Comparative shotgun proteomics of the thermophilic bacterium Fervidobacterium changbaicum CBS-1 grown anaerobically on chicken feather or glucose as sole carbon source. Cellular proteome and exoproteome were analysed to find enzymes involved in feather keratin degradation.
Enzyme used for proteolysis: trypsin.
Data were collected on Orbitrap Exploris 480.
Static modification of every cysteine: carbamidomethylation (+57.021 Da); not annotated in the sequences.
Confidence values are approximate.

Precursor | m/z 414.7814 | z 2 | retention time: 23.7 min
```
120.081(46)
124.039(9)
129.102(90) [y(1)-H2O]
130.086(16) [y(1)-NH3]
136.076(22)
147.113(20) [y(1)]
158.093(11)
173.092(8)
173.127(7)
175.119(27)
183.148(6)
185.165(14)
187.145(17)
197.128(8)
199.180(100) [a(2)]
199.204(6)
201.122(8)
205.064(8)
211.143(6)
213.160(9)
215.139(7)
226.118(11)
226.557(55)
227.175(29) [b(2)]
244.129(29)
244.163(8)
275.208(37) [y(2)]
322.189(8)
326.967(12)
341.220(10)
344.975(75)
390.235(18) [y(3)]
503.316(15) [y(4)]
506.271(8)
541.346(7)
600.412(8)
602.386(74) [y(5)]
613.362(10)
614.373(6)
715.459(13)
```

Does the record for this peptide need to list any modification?
Modifications to report: none.

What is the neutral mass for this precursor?
Subtract 1.00728 from the m/z and multiply the result by 2: 827.548 Da.

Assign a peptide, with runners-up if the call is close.
LIVIDKK
Estimated probability: 99%

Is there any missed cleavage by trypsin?
No cut occurred after K6, so the count is 1.

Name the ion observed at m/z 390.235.
m/z 390.235 is due to y(3), that is, the last 3 residues (DKK), charge 1+.